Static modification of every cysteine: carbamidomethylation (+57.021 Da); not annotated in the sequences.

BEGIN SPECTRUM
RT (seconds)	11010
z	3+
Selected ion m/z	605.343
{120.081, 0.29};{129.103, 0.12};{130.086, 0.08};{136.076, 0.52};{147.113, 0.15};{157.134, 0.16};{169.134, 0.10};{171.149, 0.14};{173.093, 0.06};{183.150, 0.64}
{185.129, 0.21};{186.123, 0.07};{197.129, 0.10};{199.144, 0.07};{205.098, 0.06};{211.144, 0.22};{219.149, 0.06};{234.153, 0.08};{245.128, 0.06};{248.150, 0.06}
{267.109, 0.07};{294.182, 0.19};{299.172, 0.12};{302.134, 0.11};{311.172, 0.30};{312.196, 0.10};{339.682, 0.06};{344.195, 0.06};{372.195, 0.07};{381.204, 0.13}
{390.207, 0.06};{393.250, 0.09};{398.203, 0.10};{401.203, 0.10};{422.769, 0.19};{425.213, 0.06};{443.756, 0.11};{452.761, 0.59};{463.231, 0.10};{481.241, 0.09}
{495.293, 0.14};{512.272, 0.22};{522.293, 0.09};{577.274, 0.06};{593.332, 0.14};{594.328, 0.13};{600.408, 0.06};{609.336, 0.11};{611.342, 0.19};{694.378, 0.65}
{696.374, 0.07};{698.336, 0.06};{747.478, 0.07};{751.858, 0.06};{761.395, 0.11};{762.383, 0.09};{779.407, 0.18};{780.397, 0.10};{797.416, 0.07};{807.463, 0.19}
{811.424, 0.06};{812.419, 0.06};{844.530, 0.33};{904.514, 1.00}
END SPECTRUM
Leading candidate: IANPVNSTIPITAEVFK [near certain, 99%]
Explained intensity: 68%
Cleavages seen: 14 of 16
From protein: Malate dehydrogenase, mitochondrial (MDH2, P40926)
Taxon: Homo sapiens
Matched peaks: y1 = 147.113, y2 = 294.182, y3 = 393.250, y3^2 = 197.129, y4 = 522.293, y5 = 593.332, y6 = 694.378, y7 = 807.463, y8 = 904.514, y8^2 = 452.761, b2 = 185.129, b3 = 299.172, b5 = 495.293, b6 = 609.336, b7 = 696.374, b8 = 797.416, y1-H2O = 129.103, y1-NH3 = 130.086, y8-H2O^2 = 443.756, b8-H2O = 779.407, b8-NH3 = 780.397, a2 = 157.134, int TA = 173.093, int IP-CO = 183.150, int IP = 211.144, int TAE = 302.134, int NPV = 311.172, int PVNS = 398.203, int TAEV = 401.203, int NPVN = 425.213, int PITAE = 512.272, int PITAEV = 611.342, immonium F = 120.081

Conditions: This one is from Homo sapiens. Experimental condition: method: Q Exactive, LC-MS/MS. Fragmentation technique: HCD.